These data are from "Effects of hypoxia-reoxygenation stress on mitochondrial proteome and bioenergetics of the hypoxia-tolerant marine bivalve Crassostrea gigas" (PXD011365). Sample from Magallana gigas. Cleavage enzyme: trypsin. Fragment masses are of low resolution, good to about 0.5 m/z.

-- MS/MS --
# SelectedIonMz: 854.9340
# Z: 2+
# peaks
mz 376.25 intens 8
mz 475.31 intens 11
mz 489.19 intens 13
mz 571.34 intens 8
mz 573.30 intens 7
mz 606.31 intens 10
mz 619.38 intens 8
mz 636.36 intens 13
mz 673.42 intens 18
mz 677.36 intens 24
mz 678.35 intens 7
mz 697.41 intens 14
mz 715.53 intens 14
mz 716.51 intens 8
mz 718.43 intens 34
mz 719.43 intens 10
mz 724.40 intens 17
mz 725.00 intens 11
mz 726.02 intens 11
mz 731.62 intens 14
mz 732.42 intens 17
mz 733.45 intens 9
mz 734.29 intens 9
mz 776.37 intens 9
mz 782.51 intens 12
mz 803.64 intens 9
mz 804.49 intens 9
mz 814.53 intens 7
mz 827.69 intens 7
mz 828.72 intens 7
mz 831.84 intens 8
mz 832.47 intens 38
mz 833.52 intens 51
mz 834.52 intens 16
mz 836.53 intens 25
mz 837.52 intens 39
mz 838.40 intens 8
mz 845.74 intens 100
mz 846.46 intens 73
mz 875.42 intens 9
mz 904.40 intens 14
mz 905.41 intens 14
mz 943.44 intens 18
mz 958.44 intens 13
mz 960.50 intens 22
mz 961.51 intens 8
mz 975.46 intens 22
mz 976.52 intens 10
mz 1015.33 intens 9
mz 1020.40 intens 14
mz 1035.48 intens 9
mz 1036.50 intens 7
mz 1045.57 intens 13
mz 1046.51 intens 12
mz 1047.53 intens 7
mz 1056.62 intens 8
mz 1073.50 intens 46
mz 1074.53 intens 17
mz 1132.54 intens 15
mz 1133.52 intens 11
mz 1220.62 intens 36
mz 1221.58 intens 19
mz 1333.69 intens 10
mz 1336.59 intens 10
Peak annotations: 718.43 (y(7)); 832.47 (y(8) +N); 960.50 (y(9) +Q); 1073.50 (y(10) +L); 1220.62 (y(11) +F); 1333.69 (y(12) +L); 724.40 (y(13)++ +N); 376.25 (b(3) +NFN); 489.19 (b(4) +L); 636.36 (b(5) +F); 814.53 (y(8)-H2O); 943.44 (y(9)-NH3); 1056.62 (y(10)-NH3); 619.38 (b(5)-NH3); 732.42 (b(6)-NH3); 845.74 (prec-H2O++); 719.43 (y(7) isotope); 733.45 (b(6)-NH3 isotope); 961.51 (y(9) isotope); 1074.53 (y(10) isotope); 1221.58 (y(11) isotope)
Putative IDs:
* NFNLFLQNPSSDGKK [99%]
Mods: none | Elemental formula: C76H117N21O24 | Monoisotopic mass: 1707.8580 Da | Measured neutral mass: 1707.853 Da